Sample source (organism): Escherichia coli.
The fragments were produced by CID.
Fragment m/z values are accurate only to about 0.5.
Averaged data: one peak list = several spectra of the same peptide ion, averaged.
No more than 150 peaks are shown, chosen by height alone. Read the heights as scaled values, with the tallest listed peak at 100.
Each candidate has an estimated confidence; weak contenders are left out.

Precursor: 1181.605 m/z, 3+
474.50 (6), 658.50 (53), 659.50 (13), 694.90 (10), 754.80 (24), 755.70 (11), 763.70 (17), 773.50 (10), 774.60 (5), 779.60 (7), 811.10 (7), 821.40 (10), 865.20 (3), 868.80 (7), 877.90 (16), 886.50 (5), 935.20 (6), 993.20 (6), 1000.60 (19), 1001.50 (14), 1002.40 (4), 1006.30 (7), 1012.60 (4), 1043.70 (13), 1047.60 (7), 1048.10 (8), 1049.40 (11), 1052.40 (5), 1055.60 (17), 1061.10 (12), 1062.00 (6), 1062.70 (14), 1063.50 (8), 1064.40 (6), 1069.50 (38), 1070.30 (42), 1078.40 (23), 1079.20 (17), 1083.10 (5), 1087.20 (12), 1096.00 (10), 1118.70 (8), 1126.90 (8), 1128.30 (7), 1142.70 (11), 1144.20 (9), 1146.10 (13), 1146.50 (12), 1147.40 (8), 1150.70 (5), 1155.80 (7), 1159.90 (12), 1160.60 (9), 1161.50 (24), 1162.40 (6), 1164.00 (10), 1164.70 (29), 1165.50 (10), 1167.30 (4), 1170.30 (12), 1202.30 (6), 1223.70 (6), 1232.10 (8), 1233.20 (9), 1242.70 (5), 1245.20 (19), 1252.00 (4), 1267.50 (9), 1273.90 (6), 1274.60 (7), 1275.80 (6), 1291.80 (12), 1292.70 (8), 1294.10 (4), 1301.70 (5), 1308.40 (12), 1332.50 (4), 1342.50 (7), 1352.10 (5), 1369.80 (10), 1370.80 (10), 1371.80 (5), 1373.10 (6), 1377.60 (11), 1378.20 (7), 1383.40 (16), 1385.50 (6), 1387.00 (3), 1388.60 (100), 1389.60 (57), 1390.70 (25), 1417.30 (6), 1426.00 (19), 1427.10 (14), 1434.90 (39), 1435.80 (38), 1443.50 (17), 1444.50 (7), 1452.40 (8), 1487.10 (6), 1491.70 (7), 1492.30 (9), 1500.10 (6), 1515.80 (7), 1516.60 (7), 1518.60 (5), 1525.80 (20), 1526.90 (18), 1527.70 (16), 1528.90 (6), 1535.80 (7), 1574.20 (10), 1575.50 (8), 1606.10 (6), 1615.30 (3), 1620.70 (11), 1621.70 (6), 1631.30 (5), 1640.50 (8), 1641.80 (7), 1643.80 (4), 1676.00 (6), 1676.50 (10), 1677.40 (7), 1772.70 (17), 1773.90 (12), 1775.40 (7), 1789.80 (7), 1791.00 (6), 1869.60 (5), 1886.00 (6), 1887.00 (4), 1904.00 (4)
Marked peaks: 658.50 = y5 | 773.50 = y6 +D | 1062.70 = y9 +SMA | 1291.80 = y11 +TQ | 1388.60 = y12 +P | 694.90 = y12 2+ | 1525.80 = y13 +H | 763.70 = y13 2+ | 877.90 = y15 2+ +ID | 935.20 = y16 2+ +D | 1049.40 = y27 3+ | 1087.20 = y28 3+ +L | 779.60 = b7 | 1159.90 = b11 | 1273.90 = b12 +N | 1387.00 = b13 +L | 1078.40 = b19 2+ | 1443.50 = b26 2+ | 1370.80 = y12-H2O | 1142.70 = b11-NH3 | 1369.80 = b13-NH3 | 1000.60 = b18-H2O 2+ or b27 3+ | 1069.50 = b19-H2O 2+ or b19-NH3 2+ | 659.50 = y5 isotope | 774.60 = y6 isotope | 1063.50 = y9 isotope | 1292.70 = y11 isotope | 1389.60 = y12 isotope | 1526.90 = y13 isotope
What it could be: {"QGVLPQRPALVNLQC[Carbamidomethyl]DIDHPTQSMADLAWLR": "very high"}
Mods: carbamidomethylation on C15; Chemical formula: C154H248N46O46S2; Explained intensity: 35%; Residues the ladder does not order: Q1-V3, P5-R7, P8-V11, Q14-C15, I17-D18, T21-Q22, S23-A25, L27-R31